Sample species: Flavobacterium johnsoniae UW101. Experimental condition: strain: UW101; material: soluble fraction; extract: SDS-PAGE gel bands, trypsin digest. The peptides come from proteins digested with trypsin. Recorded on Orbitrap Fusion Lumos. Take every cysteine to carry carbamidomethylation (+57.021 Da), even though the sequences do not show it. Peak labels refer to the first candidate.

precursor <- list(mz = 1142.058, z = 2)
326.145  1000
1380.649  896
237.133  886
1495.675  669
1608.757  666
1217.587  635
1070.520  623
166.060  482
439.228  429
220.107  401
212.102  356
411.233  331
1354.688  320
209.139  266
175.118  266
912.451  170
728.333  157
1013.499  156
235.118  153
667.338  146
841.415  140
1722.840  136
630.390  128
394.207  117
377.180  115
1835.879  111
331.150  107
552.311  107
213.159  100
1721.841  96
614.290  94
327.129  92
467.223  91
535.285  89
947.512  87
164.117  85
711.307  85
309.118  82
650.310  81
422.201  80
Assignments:
ion	m/z
y1+	175.12
y3+	467.22
y4+	614.29
y5+	728.33
y6+	841.42
y7+	912.45
y8+	1013.50
y9+	1070.52
y10+	1217.59
y11+	1380.65
y12+	1495.68
y13+	1608.76
y14+	1721.84
y15+	1835.88
b2+	237.13
y5-NH3+	711.31
a2+	209.14
int(PN)	212.10
int(HP)	235.12
int(PNN)	326.15
int(FGTA)	377.18
int(PNNI)	439.23
int(PNNIL)	552.31
int(PNNILD)	667.34
y14+ 13C	1722.84
Peptide call: VHPNNILDYFGTAINFYER
Assignment confidence: 0.99
Mods: none; Monoisotopic mass: 2282.1120 Da; Intensity explained: 77%; Cleavages seen: 15 of 18; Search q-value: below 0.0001; Taxon: Flavobacterium johnsoniae; Residues whose order the peaks leave open: V1-H2, P3-N4, Y17-E18